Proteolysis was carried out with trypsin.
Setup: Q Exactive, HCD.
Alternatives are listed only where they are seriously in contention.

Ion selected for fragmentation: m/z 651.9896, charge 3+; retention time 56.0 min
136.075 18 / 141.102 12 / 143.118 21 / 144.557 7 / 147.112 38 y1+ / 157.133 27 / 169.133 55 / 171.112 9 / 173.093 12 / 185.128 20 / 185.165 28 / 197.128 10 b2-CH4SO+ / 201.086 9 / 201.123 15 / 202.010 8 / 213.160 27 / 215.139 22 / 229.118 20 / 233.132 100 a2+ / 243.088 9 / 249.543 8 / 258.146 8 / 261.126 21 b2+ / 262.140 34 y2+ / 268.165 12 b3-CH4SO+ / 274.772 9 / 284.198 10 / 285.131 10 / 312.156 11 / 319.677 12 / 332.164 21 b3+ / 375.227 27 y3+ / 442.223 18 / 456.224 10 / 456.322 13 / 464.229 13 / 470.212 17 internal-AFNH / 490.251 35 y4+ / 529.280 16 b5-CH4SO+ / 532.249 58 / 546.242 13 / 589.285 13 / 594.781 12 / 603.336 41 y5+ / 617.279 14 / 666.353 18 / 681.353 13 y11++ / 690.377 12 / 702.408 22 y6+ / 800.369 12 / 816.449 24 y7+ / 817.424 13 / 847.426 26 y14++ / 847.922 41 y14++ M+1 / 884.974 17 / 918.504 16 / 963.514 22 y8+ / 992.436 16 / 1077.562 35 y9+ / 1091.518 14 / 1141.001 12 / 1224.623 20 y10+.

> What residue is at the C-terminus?
It is lysine (K).

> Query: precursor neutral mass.
That works out to 1952.947 Da: (m/z − 1.00728) × 3.

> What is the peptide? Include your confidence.
1. M(+15.99)IAFNHFNFNVLDLDK (prob. 99%)

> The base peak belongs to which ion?
m/z 233.132 = a2+; the first 2 residues (MI), charge 1+, minus CO.

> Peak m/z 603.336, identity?
Ion y5+ is the peak at m/z 603.336: the last 5 residues (LDLDK), charge 1+.

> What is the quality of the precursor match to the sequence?
Calculation gives m/z 651.9891, hence an error of +0.8 ppm.